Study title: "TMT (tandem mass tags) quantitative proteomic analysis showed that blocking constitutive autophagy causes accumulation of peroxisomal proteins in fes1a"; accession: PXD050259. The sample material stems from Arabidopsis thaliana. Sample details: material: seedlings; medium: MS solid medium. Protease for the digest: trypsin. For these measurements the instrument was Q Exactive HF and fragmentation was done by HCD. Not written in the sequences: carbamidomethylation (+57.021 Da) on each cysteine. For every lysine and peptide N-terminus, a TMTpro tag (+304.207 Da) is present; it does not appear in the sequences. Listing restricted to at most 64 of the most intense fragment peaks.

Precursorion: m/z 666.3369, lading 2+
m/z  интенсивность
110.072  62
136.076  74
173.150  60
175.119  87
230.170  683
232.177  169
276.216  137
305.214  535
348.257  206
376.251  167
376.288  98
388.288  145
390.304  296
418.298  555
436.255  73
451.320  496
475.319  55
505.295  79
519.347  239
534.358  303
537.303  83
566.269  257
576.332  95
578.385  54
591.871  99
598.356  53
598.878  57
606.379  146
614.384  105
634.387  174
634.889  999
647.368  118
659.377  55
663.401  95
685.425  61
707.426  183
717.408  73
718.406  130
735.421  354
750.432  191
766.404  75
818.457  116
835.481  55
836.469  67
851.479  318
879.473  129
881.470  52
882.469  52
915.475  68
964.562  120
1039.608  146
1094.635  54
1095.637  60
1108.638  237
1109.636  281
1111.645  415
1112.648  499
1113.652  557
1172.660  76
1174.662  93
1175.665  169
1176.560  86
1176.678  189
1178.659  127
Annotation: y1 +R = 175.12 | y4 +YNN = 566.27 | b1 +A = 376.25 | b4 +FQD = 766.40 | a1 = 348.26 | imm(Y) = 136.08 | intact tag = 305.21
Putative peptide: AFQDYNNR
Confidence: highly likely, 90%
Modified residues: only the fixed ones | Precursor mass error: +0.1 ppm | Bonds covered: 3 of 7 | Precursor neutral mass: 1330.659 Da
Further peaks fit a co-eluting peptide: AEAAAYK, charge 2, m/z 666.39; its peaks: y1 = 451.32 | b2 = 505.30 | b3 = 576.33 | y2 = 614.38 | b4 = 647.37 | y3 = 685.43 | b5 = 718.41 | b6 = 881.47